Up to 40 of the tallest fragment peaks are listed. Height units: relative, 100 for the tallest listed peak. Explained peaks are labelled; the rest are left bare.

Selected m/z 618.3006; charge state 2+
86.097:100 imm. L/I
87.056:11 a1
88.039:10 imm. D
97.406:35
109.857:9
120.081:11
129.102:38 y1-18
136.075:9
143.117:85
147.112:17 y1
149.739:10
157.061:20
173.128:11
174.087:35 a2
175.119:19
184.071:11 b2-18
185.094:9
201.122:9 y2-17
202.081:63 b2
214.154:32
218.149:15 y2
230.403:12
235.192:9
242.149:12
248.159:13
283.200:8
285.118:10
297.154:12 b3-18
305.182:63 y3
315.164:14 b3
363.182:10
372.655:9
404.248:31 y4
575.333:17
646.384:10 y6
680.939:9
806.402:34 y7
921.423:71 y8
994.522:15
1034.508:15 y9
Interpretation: NSLDC(cam)EIVSAK
Probability correct: 0.99
Not ruled out: none
Modifications: carbamidomethylation on C5; Molecular formula: C50H86N14O20S; Calculated monoisotopic mass: 1234.5864 Da; Precursor mass error: +0.2 ppm; Intensity explained: 60%; Protein match: Adenylyl cyclase-associated protein 1 (CAP1, Q01518); Protein positions: 423-433; Protein's organism: Homo sapiens; Neutral mass: 1234.587 Da; Order taken from the database: N1-S2, E6-I7

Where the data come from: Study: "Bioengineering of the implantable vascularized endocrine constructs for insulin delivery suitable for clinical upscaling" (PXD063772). Origin (species): Homo sapiens. The study develops an extracellular matrix–mimetic hydrogel (Amniogel) from human amniotic membrane to co-encapsulate pancreatic islets with blood outgrowth endothelial cells, forming prevascularized endocrine constructs for beta cell replacement in type 1 diabetes. Proteomics was used to characterise the protein composition of the amniotic membrane-derived material. Protein digestion was performed with trypsin. Note that the instrument was Q Exactive.